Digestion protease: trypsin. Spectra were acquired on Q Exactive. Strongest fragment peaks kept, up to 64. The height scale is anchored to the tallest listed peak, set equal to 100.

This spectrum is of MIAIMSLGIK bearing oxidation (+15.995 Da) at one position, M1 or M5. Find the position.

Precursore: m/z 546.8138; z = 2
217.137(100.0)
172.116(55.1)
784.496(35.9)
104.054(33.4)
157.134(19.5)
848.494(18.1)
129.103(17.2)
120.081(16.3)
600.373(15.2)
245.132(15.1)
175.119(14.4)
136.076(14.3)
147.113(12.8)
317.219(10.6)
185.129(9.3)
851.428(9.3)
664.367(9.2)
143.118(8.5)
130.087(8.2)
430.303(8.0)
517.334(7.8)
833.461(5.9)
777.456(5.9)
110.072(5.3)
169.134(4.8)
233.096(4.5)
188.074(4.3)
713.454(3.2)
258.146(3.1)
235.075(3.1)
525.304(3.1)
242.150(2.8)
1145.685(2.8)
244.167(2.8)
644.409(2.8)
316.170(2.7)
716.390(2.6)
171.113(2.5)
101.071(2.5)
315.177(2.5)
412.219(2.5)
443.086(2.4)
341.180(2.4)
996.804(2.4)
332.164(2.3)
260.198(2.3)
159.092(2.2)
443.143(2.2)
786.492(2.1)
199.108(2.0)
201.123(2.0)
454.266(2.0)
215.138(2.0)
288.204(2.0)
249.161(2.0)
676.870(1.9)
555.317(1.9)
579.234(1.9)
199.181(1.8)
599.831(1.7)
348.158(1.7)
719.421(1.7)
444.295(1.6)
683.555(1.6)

It is on M5, making the peptide MIAIM[+15.9949]SLGIK. M5 fits b2 at 245.132, y6 at 664.367 and y8 at 848.494; the alternative, M1, fails to.

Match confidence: 99%
Labelled peaks: y1 147.113 | y2 260.198 | y3 317.219 | y4 430.303 | y5 517.334 | y6 664.367 | y7 777.456 | y8 848.494 | b2 245.132 | b3 316.170 | y1-H2O 129.103 | y1-NH3 130.087 | y6-CH4SO 600.373 | y7-CH4SO 713.454 | y8-CH4SO 784.496 | a2 217.137 | internal LG-CO 143.118 | internal IA-CO 157.134 | internal LG 171.113 | internal IA 185.129 | internal SL 201.123 | internal M[+15.9949]S 235.075 | internal SLG 258.146 | internal AIM[+15.9949] 332.164 | internal IM[+15.9949]S 348.158 | M immonium 104.054